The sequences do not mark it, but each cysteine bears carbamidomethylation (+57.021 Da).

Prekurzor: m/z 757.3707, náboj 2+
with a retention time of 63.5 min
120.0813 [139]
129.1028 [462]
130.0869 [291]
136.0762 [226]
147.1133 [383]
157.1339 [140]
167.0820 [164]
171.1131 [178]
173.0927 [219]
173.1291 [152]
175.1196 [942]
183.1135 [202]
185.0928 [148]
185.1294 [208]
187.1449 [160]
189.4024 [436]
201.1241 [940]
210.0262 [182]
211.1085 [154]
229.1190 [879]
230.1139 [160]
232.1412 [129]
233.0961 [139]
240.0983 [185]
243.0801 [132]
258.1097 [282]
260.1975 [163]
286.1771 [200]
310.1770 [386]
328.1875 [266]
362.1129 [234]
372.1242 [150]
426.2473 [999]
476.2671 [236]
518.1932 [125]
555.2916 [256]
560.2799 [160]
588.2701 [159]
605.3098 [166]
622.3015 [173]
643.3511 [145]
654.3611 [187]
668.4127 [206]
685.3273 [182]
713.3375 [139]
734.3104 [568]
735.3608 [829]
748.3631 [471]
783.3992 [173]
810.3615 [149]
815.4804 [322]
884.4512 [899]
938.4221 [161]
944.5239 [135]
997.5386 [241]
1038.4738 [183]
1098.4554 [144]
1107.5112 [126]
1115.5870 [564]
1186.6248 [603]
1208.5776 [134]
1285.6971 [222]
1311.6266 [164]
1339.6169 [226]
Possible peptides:
  TALINSTGEEVAMR + a sodium ion in place of a proton (+21.982 Da) (site open), 0.40
Precursor neutral mass: 1512.727 Da
Fragment matches: 175.1196: y1, 476.2671: y4, 605.3098: y5, 173.0927: b2, 286.1771: b3, 1038.4738: b10, 1208.5776: b12, 1339.6169: b13, 1098.4554: y10-17, 1311.6266: a13, 748.3631: precursor-18(2+)

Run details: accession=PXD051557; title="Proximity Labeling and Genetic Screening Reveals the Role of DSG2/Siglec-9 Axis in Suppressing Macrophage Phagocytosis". Organism of origin: Homo sapiens. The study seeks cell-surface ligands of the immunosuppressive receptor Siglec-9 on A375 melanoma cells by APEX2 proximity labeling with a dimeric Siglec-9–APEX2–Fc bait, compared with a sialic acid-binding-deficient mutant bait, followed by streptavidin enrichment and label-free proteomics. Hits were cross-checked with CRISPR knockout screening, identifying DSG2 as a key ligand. The sample: strain: A375 melanoma cell line; material: cells; extract: streptavidin enrichment of biotinylated proteins. Digested with trypsin. Instrument: Q Exactive; fragmentation: HCD.